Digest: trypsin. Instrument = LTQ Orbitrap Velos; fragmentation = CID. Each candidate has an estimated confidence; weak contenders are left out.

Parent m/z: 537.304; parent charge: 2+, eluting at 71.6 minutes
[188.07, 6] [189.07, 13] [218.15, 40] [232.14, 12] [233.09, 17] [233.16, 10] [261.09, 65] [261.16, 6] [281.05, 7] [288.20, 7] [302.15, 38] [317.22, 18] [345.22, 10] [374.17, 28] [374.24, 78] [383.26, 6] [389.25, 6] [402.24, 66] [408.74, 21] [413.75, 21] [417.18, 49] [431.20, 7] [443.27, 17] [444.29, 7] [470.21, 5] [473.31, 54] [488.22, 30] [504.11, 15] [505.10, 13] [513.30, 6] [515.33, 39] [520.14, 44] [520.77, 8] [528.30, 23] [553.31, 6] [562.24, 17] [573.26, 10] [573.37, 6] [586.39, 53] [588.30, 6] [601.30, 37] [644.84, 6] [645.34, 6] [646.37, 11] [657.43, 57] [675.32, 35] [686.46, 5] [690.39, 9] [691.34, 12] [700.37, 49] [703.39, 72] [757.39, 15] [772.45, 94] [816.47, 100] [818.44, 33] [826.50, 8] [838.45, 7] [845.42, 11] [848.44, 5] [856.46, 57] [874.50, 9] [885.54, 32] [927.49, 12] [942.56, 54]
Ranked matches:
1. MGLN[+0.9840]ALVGVAK 99%
Bonds covered: 10 of 10; Measured neutral mass: 1072.593 Da
Matched peaks:
b2 189.07
y2 218.15
b3 302.15
y3 317.22
y4 374.24
b4 417.18
y9^2 443.27
b5-18 470.21
y5 473.31
b5 488.22
prec-18^2 528.30
y6 586.39
b6 601.30
y7 657.43
b7 700.37
b8 757.39
y8 772.45
b9-18 838.45
b9 856.46
y9 885.54
b10 927.49
y10 942.56